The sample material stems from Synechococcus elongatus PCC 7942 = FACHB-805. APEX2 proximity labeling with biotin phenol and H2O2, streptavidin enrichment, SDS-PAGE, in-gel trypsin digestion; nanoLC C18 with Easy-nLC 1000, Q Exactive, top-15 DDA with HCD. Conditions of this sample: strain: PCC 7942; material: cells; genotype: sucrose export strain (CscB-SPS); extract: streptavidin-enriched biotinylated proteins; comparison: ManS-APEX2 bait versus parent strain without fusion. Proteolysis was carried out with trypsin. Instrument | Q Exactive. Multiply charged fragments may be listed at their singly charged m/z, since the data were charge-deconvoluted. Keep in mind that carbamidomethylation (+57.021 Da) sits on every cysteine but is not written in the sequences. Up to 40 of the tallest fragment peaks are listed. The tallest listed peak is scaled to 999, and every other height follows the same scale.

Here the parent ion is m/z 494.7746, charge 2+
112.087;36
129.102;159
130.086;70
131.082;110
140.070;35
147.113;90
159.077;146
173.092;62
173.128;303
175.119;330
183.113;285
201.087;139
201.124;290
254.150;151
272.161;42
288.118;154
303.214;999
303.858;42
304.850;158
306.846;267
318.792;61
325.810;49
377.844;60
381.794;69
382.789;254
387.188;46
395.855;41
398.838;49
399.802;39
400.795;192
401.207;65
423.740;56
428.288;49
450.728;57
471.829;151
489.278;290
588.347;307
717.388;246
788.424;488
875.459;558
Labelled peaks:
175.119 y1
303.214 y2
489.278 y4
588.347 y5
717.388 y6
788.424 y7
875.459 y8
201.124 b2
272.161 b3
401.207 b4
183.113 b2-H2O
254.150 b3-H2O
173.128 a2
131.082 int(SA-CO)
159.077 int(SA)
173.092 int(AE-CO)
201.087 int(AE)
288.118 int(SAE)
387.188 int(SAEV)
112.087 immonium R-NH3
Candidate: ISAEVADKR
Estimated probability: 99%
Modified residues: none | Molecular formula: C41H73N13O15 | Share of listed intensity explained: 72% | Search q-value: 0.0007 | Observed mass: 987.535 Da